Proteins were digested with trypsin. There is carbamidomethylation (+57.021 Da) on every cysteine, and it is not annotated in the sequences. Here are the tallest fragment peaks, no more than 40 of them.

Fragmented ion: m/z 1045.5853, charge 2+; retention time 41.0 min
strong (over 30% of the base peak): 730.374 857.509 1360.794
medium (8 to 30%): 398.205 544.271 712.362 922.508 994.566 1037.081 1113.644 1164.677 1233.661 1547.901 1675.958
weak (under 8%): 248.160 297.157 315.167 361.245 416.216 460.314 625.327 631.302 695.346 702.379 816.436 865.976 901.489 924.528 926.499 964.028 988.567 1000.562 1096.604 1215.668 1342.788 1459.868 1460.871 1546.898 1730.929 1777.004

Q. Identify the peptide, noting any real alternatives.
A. DKATGASVPVGIHPSNVVITK [99%]

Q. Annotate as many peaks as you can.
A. 248.160 is y2, 297.157 is b3-H2O, 315.167 is b3, 361.245 is y3, 398.205 is b4-H2O, 416.216 is b4, 460.314 is y4, 544.271 is b6, 631.302 is b7, 702.379 is a8, 712.362 is b8-H2O, 730.374 is b8, 857.509 is y8, 926.499 is b10, 964.028 is b20-NH3^2, 994.566 is y9, 1037.081 is precursor-NH3^2, 1096.604 is b12, 1164.677 is y11, 1233.661 is b13, 1342.788 is y13-H2O, 1360.794 is y13, 1459.868 is y14, 1460.871 is y14 M+1, 1546.898 is y15, 1547.901 is y15 M+1